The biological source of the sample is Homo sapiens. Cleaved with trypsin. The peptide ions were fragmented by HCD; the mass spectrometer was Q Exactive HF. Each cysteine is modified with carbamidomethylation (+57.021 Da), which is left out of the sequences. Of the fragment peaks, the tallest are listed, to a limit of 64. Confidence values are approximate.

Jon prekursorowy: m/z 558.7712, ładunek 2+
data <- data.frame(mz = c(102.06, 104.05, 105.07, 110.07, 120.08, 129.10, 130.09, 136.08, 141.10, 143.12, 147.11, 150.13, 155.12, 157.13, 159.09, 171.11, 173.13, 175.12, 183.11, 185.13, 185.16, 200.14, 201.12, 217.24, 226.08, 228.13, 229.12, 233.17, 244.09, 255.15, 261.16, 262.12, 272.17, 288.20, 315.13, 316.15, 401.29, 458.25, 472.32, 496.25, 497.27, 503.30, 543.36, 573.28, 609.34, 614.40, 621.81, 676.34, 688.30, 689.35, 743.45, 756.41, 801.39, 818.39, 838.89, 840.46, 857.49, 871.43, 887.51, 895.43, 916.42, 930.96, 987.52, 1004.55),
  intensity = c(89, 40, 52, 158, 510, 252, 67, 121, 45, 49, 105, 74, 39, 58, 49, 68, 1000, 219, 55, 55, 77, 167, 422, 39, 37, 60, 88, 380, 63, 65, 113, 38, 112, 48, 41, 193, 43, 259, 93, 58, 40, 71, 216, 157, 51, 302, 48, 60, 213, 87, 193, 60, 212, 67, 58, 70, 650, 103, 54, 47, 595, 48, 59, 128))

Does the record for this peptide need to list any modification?
No reportable modification.

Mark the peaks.
| m/z | ion |
|---|---|
| 175.12 | y1 +R |
| 272.17 | y2 +P |
| 458.25 | y3 +W |
| 573.28 | y4 +D |
| 688.30 | y5 +D |
| 801.39 | y6 +L |
| 916.42 | y7 +D |
| 201.12 | b2 +SL |
| 316.15 | b3 +D |
| 255.15 | y2-NH3 |
| 183.11 | b2-H2O |
| 173.13 | a2 |
| 159.09 | imm. W |

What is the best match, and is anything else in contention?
{"SLDLDDWPR": "99%"}
Apparently also in the isolation window: LFNEAAAIIR, charge 2, m/z 559.32; its peaks: b2 261.16, y2 288.20, y3 401.29, y4 472.32, y5 543.36, y6 614.40, y7 743.45, y8 857.49, y9 1004.55